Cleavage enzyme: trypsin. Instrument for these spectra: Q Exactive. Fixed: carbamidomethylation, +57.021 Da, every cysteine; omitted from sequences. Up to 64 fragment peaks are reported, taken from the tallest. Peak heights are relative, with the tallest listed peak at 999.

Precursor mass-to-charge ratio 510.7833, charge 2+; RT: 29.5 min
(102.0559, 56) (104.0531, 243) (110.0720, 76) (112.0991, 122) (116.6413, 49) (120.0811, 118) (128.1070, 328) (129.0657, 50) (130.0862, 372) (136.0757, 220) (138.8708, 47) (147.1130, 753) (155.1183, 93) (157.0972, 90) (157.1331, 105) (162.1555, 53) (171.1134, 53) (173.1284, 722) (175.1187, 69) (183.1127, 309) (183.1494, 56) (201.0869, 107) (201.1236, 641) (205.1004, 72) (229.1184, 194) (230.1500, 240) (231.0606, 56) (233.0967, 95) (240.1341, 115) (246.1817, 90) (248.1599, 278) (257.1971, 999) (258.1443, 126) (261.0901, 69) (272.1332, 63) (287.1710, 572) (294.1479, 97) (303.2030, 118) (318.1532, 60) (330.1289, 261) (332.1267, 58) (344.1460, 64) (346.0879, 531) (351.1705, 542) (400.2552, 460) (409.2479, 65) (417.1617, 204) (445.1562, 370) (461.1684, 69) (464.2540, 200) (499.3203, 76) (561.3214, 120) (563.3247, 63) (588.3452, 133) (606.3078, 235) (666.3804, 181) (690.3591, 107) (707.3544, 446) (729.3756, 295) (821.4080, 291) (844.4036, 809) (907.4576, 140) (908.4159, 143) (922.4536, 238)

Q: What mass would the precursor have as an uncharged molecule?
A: 1019.552 Da, i.e. (m/z − 1.00728) × 2.

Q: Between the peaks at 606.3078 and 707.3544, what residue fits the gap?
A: The gap is 101.0466, which matches threonine (T), residue mass 101.0477.

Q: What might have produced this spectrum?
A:
1. LSITTSDGVK 0.99

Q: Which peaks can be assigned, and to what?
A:
130.09 → y_1-NH3
147.11 → y_1
173.13 → a_2
183.11 → b_2-H2O
201.12 → b_2
246.18 → y_2
303.20 → y_3
606.31 → y_6
707.35 → y_7
Probably mixed in: LDDDVIGM[Oxidation]K (2+), giving b_2 229.12, y_2 294.15, b_3 344.15, y_3 351.17, y_4 464.25, y_5 563.32